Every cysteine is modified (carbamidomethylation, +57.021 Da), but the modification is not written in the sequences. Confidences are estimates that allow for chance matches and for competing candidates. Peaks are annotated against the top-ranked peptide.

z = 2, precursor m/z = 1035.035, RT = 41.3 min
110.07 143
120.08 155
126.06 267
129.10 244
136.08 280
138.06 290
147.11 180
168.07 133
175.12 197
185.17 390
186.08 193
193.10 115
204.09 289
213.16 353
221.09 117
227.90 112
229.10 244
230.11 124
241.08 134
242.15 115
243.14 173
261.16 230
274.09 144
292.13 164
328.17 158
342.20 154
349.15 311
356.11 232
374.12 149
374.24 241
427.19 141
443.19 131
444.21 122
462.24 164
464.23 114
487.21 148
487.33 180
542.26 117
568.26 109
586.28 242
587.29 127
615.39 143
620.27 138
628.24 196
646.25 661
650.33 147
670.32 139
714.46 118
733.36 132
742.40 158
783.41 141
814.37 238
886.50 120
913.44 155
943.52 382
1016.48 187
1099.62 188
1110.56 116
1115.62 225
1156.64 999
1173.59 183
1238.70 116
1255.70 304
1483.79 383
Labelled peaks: 1156.64 is y12, 185.17 is a2, 1483.79 is y15, 943.52 is y9, 213.16 is b2, 1255.70 is y13, 129.10 is y1-H2O, 229.10 is PM internal, 586.28 is b5, 374.24 is y3, 814.37 is b7, 356.11 is EED-H2O internal, 261.16 is y2, 1099.62 is y11, 147.11 is y1, 487.33 is y4, 243.14 is LE internal, 328.17 is PMV internal, 742.40 is y15++, 913.44 is b8, 342.20 is b3, 374.12 is EED internal, 487.21 is LEED internal, 615.39 is y5, 886.50 is y8, 714.46 is y6, 242.15 is QI internal, 568.26 is b5-H2O
Peptide call: VLEEDPMVGGVGGDVQILNK, probability 0.99
Molecular formula: C89H149N23O31S
Matched intensity: 51%
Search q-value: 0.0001
Protein's organism: Homo sapiens
Measured neutral mass: 2068.055 Da

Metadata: Species of origin: Homo sapiens. Sample details: strain: primary bone marrow mesenchymal stem cells; material: extracellular vesicles from conditioned medium; treatment: 3D dynamic aggregate culture; medium: alpha-MEM with 10% EV-depleted fetal bovine serum; extract: PEG precipitation, S-trap digest, high pH reversed-phase fractionation. Digest: trypsin. The mass spectrometer used for acquisition was Q Exactive HF.